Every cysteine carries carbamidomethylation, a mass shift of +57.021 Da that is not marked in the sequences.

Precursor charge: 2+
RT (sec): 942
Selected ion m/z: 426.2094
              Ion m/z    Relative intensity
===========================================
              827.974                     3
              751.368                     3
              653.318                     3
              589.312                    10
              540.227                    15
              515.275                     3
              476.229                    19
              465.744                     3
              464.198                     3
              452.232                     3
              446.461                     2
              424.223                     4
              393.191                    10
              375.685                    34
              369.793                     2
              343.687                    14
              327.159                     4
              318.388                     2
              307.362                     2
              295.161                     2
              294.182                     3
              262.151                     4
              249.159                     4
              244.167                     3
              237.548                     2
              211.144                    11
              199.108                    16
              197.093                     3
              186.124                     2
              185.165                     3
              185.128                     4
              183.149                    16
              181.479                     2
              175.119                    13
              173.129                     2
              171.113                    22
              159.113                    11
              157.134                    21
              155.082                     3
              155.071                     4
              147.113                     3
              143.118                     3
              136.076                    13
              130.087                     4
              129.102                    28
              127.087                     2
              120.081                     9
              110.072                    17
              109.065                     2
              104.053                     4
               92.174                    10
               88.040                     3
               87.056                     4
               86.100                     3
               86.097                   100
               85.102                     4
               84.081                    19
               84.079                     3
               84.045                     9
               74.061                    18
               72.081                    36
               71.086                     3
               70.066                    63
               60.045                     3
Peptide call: TPLM[+15.9949]MSR, very high
Mods: oxidation on M4; Molecular formula: C34H62N10O11S2; Theoretical neutral mass: 850.4041 Da; Error: +0.2 ppm; Cleavages seen: 6 of 6; Protein's organism: Aliivibrio salmonicida
Assignments: Imm-S at 60.045, Imm-P at 70.066, a1 at 74.061, Imm-L/I at 86.097, Imm-M at 104.053, a2 at 171.113, y1 at 175.119, int. PL-CO at 183.149, b2 at 199.108, int. PL at 211.144, y2 at 262.151, b3-H2O at 294.182, y5-CH4SO 2+ at 295.161, y5 2+ at 327.159, y6-CH4SO 2+ at 343.687, y6 2+ at 375.685, y3 at 393.191, y4-CH4SO at 476.229, y4 at 540.227, y5-CH4SO at 589.312

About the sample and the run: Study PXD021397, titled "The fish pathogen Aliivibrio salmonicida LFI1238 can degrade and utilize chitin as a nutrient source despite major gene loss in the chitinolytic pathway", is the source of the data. The specimen is from Aliivibrio salmonicida LFI1238. Experimental condition: strain: LFI1238; medium: minimal medium with 1% beta-chitin as sole carbon source; time: mid-exponential phase. Digested with trypsin. Recorded with HCD fragmentation (instrument: Q Exactive).